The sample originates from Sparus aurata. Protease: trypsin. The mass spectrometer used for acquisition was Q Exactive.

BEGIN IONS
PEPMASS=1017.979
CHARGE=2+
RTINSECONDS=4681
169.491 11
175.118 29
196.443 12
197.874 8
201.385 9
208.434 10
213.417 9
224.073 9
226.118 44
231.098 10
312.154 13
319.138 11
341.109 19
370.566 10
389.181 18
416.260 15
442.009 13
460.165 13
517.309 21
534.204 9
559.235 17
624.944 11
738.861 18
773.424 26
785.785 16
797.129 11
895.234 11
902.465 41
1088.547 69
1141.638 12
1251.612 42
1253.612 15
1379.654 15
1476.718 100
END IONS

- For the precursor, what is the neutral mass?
  A neutral mass of 2033.943 Da follows from (m/z − 1.00728) × 2.

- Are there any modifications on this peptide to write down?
  None to report.

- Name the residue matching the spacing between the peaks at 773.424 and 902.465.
  The observed gap, 129.041, agrees with the residue mass of glutamate (E), 129.043.

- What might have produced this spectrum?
  VTENDPQYWEQQTQIR (firm)

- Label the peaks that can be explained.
  175.118 is y1; 416.260 is y3; 517.309 is y4; 773.424 is y6; 902.465 is y7; 1088.547 is y8; 1251.612 is y9; 1379.654 is y10; 1476.718 is y11; 738.861 is y11 2+; 559.235 is b5; 312.154 is b3-H2O; 226.118 is int. PQ; 231.098 is int. TE; 389.181 is int. PQY; 460.165 is int. TEND